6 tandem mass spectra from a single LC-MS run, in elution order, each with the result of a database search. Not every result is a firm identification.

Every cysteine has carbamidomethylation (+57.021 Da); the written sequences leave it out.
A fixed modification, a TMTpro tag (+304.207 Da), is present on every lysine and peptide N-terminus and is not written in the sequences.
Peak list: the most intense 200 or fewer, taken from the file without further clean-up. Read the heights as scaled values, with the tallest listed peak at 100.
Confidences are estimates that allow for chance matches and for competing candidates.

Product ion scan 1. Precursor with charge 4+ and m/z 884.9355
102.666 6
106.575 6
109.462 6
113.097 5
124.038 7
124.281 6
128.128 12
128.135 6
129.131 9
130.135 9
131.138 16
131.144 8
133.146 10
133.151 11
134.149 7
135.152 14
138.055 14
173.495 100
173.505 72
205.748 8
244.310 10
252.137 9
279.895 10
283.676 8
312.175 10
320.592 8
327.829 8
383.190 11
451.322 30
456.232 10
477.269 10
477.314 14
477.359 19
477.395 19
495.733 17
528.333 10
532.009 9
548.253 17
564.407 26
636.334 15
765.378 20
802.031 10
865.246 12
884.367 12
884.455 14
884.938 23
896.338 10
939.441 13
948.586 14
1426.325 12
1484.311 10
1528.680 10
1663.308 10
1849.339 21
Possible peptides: {"MAEESSSSSSSSSPTAATSQQQQQQQLK": 0.60}
Ions assigned:
ion	m/z
reporter	128.128
reporter	128.135
reporter	129.131
reporter	130.135
reporter	131.138
reporter	131.144
reporter	133.146
reporter	133.151
reporter	134.149
reporter	135.152
y1	451.322
y2	564.407
b3	636.334
b4	765.378
precursor 4+	884.938
b6	939.441
y5	948.586

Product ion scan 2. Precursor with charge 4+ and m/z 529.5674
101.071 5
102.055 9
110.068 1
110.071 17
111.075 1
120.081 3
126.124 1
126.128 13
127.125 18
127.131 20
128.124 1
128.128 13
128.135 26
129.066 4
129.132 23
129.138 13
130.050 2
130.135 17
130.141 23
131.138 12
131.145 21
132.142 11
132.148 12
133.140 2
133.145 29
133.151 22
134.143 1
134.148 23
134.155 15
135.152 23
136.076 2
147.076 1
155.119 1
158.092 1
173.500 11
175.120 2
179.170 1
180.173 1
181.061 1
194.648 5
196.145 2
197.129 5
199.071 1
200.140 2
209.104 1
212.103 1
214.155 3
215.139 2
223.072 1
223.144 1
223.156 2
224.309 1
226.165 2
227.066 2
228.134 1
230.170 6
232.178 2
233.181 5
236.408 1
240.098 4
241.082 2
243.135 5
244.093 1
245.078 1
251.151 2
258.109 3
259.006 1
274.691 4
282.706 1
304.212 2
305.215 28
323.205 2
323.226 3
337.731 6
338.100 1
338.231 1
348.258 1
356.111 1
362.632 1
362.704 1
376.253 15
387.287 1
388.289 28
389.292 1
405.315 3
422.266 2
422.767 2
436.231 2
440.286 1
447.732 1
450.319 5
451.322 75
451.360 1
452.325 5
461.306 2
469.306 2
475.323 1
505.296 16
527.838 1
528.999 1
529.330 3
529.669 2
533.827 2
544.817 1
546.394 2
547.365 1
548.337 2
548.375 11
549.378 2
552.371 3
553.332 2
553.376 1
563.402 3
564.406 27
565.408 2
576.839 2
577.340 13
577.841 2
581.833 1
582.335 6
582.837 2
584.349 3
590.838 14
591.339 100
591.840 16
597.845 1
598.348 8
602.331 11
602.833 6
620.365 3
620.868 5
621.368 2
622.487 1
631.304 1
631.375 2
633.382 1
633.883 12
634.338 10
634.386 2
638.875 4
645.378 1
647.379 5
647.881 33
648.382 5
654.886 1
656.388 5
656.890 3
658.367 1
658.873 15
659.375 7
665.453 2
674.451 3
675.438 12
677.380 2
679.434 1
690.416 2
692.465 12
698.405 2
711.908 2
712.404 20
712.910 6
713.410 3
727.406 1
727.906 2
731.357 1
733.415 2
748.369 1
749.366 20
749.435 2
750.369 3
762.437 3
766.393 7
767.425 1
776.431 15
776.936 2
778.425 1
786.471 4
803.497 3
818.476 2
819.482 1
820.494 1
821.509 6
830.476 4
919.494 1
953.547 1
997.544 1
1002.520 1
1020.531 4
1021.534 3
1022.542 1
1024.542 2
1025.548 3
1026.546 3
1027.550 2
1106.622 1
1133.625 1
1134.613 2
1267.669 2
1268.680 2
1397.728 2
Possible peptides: {"AEEDKLEQIK": 0.99}
Modifications: only the fixed ones
Elemental formula: C75[13C]21H162N16[15N]6O29
Calculated mass: 2114.2405 Da
Precursor error: +0.0 ppm
Matched intensity: 67%
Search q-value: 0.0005
Protein: Prolyl 4-hydroxylase subunit alpha-1 (P4ha1, Q60715)
Ions assigned:
ion	m/z
imm(Q)	101.071
imm(E)	102.055
reporter	126.124
reporter	126.128
reporter	127.125
reporter	127.131
reporter	128.124
reporter	128.128
reporter	128.135
reporter	129.132
reporter	129.138
reporter	130.135
reporter	130.141
reporter	131.138
reporter	131.145
reporter	132.142
reporter	132.148
reporter	133.140
reporter	133.145
reporter	133.151
reporter	134.143
reporter	134.148
reporter	134.155
reporter	135.152
internal-LE-CO	215.139
y1 2+	226.165
internal-ED-H2O	227.066
internal-EQ-H2O	240.098
internal-LE	243.135
internal-ED	245.078
internal-EQ	258.109
y2 2+	282.706
intact tag	305.215
a1	348.258
b1	376.253
y1	451.322
y1 isotope	452.325
b2	505.296
y2-H2O	546.394
internal-DK	548.337
y2	564.406
y2 isotope	565.408
b5-H2O 2+	582.335
b5-H2O 2+ isotope	582.837
b5 2+	591.339
b5 2+ isotope	591.840
b3	634.338
b6-H2O 2+	638.875
b6 2+	647.881
b6 2+ isotope	648.382
internal-EDK-H2O	659.375
y3-H2O	674.451
y3-NH3	675.438
internal-EDK	677.380
y3	692.465
b7 2+	712.404
b7 2+ isotope	712.910
b7 2+ 2nd isotope	713.410
b4-H2O	731.357
b4	749.366
b4 isotope	750.369
b8-H2O 2+	767.425
b8 2+	776.431
b8 2+ isotope	776.936
y4-H2O	803.497
y4	821.509

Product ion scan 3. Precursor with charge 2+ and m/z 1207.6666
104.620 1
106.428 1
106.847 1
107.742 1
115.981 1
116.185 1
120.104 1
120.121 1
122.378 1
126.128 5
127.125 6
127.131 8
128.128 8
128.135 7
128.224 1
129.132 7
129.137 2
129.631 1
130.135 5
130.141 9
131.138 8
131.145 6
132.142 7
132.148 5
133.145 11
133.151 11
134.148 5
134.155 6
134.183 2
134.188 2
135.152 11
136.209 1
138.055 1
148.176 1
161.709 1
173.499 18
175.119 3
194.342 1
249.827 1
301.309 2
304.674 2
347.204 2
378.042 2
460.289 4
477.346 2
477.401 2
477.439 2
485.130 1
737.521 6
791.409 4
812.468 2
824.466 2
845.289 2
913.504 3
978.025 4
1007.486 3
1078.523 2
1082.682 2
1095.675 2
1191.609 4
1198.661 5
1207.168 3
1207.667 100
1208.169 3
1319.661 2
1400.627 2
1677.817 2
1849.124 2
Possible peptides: {"KTQEQLASEMAELTAR": 0.99}
Modifications: only the fixed ones
Elemental formula: C90[13C]14H178N24[15N]4O34S
Calculated mass: 2413.3132 Da
Precursor error: +2.3 ppm
Matched intensity: 81%
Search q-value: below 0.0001
Protein: Moesin (Msn, P26041)
Ions assigned:
ion	m/z
reporter	126.128
reporter	127.125
reporter	127.131
reporter	128.128
reporter	128.135
reporter	129.132
reporter	129.137
reporter	130.135
reporter	130.141
reporter	131.138
reporter	131.145
reporter	132.142
reporter	132.148
reporter	133.145
reporter	133.151
reporter	134.148
reporter	134.155
reporter	135.152
y1	175.119
y3	347.204
y4	460.289
b1	737.521
y7	791.409
b9 2+	812.468
b11 2+	913.504
b12 2+	978.025
y9	1007.486
y10	1078.523
b4	1095.675
y11	1191.609
precursor-H2O 2+	1198.661
precursor 2+	1207.667
precursor 2+ isotope	1208.169
y12	1319.661
y15	1677.817

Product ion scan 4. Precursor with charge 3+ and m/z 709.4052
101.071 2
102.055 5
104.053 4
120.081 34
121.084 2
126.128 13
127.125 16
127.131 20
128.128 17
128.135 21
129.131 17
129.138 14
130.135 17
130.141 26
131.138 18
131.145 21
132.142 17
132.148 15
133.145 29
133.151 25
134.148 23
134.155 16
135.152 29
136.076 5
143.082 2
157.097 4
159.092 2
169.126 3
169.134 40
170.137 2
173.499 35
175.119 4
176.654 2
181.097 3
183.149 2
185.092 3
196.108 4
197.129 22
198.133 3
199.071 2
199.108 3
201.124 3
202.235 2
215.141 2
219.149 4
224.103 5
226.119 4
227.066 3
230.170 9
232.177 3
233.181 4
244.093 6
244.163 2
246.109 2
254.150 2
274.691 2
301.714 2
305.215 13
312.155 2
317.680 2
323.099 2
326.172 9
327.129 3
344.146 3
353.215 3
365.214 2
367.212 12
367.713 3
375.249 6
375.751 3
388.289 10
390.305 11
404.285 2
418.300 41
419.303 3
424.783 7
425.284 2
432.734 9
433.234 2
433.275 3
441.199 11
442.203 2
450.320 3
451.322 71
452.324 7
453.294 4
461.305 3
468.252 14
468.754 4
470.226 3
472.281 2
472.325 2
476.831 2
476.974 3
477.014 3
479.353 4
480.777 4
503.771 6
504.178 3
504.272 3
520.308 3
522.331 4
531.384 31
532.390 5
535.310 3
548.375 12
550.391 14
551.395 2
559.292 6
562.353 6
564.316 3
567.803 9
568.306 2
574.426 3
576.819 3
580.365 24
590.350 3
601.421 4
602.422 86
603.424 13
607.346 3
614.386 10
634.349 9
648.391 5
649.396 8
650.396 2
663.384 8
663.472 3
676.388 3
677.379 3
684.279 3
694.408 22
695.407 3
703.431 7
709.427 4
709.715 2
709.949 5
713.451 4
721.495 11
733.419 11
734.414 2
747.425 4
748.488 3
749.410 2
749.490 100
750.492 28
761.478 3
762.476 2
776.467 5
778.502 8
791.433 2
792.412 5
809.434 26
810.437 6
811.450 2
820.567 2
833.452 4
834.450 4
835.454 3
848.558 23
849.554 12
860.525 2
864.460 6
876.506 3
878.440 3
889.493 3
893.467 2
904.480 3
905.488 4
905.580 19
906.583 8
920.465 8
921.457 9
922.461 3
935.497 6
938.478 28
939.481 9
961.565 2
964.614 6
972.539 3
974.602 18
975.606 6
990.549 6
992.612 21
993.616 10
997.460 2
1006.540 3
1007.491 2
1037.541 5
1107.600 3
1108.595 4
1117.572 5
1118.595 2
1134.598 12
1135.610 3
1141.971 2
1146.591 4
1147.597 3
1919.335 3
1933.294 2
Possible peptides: {"IIAFVGSPVEDNEK": 0.99}
Modifications: only the fixed ones
Elemental formula: C84[13C]14H158N18[15N]4O29
Calculated mass: 2125.1916 Da
Precursor error: +1.0 ppm
Matched intensity: 71%
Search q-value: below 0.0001
Protein: 26S proteasome non-ATPase regulatory subunit 4 (Psmd4, O35226)
Ions assigned:
ion	m/z
imm(E)	102.055
imm(F)	120.081
imm(F) isotope	121.084
reporter	126.128
reporter	127.125
reporter	127.131
reporter	128.128
reporter	128.135
reporter	129.131
reporter	129.138
reporter	130.135
reporter	130.141
reporter	131.138
reporter	131.145
reporter	132.142
reporter	132.148
reporter	133.145
reporter	133.151
reporter	134.148
reporter	134.155
reporter	135.152
internal-VG	157.097
internal-PV-CO	169.134
internal-PV-CO isotope	170.137
internal-SP	185.092
internal-PV	197.129
internal-PV isotope	198.133
internal-NE	244.093
intact tag	305.215
internal-PVE	326.172
internal-VED	344.146
a1	390.305
b1	418.300
b1 isotope	419.303
internal-PVED	441.199
internal-PVED isotope	442.203
y1	451.322
y1 isotope	452.324
b2	531.384
b2 isotope	532.390
y7-NH3 2+	559.292
y2-H2O	562.353
y7 2+	567.803
y7 2+ isotope	568.306
a3	574.426
y2	580.365
b3	602.422
b3 isotope	603.424
y3-NH3	677.379
y3	694.408
y3 isotope	695.407
a4	721.495
b4	749.490
b4 isotope	750.492
y4-NH3	792.412
y4	809.434
y4 isotope	810.437
a5	820.567
b5	848.558
b5 isotope	849.554
b6	905.580
b6 isotope	906.583
y5-H2O	920.465
y5-NH3	921.457
y5-NH3 isotope	922.461
y5	938.478
y5 isotope	939.481
a7	964.614
b7-H2O	974.602
b7-H2O isotope	975.606
b7	992.612
b7 isotope	993.616
y6	1037.541
y7-NH3	1117.572
y7	1134.598
y7 isotope	1135.610
Probably mixed in: ETLLDTELASAAAGTSLR, 3+, precursor 708.39. Ions: y1 175.119, b2 535.310, b3 648.391, b4 761.478, y9 833.452, b5 876.506

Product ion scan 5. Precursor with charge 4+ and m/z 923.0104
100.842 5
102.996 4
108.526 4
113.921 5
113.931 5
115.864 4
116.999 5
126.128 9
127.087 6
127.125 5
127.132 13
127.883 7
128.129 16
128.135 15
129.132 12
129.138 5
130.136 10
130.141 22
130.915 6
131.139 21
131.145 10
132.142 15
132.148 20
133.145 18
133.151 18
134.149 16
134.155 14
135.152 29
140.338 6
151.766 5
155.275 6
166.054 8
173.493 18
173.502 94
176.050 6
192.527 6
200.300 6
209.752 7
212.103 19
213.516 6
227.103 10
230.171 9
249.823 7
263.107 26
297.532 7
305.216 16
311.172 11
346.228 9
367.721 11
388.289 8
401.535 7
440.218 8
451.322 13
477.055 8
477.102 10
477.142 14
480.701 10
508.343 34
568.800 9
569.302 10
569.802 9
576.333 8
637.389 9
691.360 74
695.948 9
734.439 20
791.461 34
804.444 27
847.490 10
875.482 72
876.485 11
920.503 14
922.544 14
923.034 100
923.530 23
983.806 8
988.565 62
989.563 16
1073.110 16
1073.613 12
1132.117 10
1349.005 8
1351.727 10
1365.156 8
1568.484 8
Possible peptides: {"GDVDLALPNVEGDLKGPEIDIEGPEGK": 0.90}
Modifications: only the fixed ones
Elemental formula: C144[13C]21H269N33[15N]6O54
Calculated mass: 3688.0029 Da
Precursor error: +2.6 ppm
Matched intensity: 58%
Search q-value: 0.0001
Protein: AHNAK nucleoprotein (Ahnak, E9Q616)
Ions assigned:
ion	m/z
reporter	126.128
reporter	127.125
reporter	127.132
reporter	128.129
reporter	128.135
reporter	129.132
reporter	129.138
reporter	130.136
reporter	130.141
reporter	131.139
reporter	131.145
reporter	132.142
reporter	132.148
reporter	133.145
reporter	133.151
reporter	134.149
reporter	134.155
reporter	135.152
internal-PN	212.103
internal-PE	227.103
intact tag	305.216
internal-PNV	311.172
y4 2+	367.721
internal-PNVE	440.218
y1	451.322
y2	508.343
b3	576.333
y3	637.389
b4	691.360
y4	734.439
y5	791.461
b5	804.444
a6	847.490
b6	875.482
b6 isotope	876.485
y6	920.503
b7	988.565
b7 isotope	989.563
b15 2+	1073.110
b15 2+ isotope	1073.613

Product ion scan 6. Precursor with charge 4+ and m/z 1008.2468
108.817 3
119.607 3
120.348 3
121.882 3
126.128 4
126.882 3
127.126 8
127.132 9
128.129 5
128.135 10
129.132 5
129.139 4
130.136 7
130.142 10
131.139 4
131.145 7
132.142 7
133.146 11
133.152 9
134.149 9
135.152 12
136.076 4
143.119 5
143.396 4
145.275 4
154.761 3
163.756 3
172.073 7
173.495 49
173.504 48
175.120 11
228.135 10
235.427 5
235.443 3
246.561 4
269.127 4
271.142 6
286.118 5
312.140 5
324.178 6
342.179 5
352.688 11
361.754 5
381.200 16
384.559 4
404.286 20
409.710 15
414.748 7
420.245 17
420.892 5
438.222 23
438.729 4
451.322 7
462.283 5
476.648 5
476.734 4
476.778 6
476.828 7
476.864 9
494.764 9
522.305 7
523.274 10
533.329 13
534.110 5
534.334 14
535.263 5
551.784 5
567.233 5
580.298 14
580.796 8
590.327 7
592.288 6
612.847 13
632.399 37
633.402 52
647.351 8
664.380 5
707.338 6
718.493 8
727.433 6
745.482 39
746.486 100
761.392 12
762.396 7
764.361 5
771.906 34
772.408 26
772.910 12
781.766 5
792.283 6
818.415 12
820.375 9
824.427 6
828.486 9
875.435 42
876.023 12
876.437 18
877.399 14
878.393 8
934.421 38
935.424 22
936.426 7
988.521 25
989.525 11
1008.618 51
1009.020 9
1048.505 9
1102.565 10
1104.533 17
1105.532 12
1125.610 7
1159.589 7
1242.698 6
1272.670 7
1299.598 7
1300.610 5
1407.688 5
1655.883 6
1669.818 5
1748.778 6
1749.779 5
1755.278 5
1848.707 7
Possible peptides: {"GGEQAIKEGGAGGGFGSPMDIFDMFFGGGGRMQR": 0.60}
Ions assigned:
ion	m/z
reporter	126.128
reporter	127.126
reporter	127.132
reporter	128.129
reporter	128.135
reporter	129.132
reporter	129.139
reporter	130.136
reporter	130.142
reporter	131.139
reporter	131.145
reporter	132.142
reporter	133.146
reporter	133.152
reporter	134.149
reporter	135.152
y1	175.120
y5 2+	324.178
y6 2+	352.688
y7 2+	381.200
y8 2+	409.710
y4	590.327
y5	647.351
y7	761.392
y7 isotope	762.396
y8	818.415

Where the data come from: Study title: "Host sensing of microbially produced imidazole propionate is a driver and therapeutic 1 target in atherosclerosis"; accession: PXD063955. Taxonomy: Mus musculus. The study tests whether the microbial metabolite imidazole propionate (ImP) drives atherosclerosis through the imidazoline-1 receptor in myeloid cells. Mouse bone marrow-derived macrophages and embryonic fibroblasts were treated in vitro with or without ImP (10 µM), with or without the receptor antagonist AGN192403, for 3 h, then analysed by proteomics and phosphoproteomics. enzyme=trypsin. These are HCD spectra acquired on Orbitrap Fusion.